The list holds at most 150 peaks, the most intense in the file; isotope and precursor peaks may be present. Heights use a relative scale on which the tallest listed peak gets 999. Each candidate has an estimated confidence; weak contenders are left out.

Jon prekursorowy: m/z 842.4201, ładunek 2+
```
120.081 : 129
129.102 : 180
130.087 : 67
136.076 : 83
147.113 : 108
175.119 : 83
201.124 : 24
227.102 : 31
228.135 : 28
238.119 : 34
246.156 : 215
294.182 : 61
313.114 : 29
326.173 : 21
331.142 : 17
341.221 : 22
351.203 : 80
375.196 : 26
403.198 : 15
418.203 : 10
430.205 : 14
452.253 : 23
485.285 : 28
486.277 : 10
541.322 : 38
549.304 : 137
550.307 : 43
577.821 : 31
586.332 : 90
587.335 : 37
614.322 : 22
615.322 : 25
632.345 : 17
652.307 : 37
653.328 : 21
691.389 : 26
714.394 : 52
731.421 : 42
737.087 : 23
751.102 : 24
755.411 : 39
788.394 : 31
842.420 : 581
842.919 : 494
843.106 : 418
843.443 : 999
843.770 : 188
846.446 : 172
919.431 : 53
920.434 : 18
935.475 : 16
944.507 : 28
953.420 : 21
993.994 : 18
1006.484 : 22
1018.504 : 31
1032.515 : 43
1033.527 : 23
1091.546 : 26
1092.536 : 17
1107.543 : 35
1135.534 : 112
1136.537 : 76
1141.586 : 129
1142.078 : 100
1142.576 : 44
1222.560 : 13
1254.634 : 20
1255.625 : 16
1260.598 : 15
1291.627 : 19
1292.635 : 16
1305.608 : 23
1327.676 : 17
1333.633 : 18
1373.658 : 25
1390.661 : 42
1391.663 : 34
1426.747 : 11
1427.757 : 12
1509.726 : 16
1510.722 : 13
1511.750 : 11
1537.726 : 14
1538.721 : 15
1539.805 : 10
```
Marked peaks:
- 147.113: y1 +K
- 294.182: y2 +F
- 351.203: y3 +G
- 452.253: y4 +T
- 549.304: y5 +P
- 652.307: y6 +C
- 953.420: y8 +DW
- 485.285: b4
- 632.345: b5 +F
- 731.421: b6 +V
- 846.446: b7 +D
- 1135.534: b9 +WC
- 1333.633: b11 +PT
- 1390.661: b12 +G
- 1537.726: b13 +F
- 129.102: y1-18
- 130.087: y1-17
- 1509.726: y13-18
- 615.322: b5-17
- 714.394: b6-17
- 1107.543: a9
- 842.420: prec^2
- 201.124: internal SI
- 403.198: internal PTGF
- 120.081: imm(F)
- 550.307: y5 M+1
- 842.919: prec^2 M+1
- 1136.537: b9 M+1
- 1391.663: b12 M+1
- 1510.722: y13-18 M+1
- 1538.721: b13 M+1
Match: RSIQFVDWCPTGFK
ID confidence: very high, 99%
Close rivals: none close
Mods: none
Precursor mass error: +1.0 ppm
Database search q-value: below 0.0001
Residues whose order the peaks leave open: R1-Q4

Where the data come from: Derived from Mus musculus. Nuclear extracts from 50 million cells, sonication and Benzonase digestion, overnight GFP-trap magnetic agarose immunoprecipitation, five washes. The sample: material: nuclear extract; extract: GFP-trap immunoprecipitate. Peptides were produced with trypsin as the protease. The fragmentation method was HCD, and the measurements were made on Q Exactive HF-X.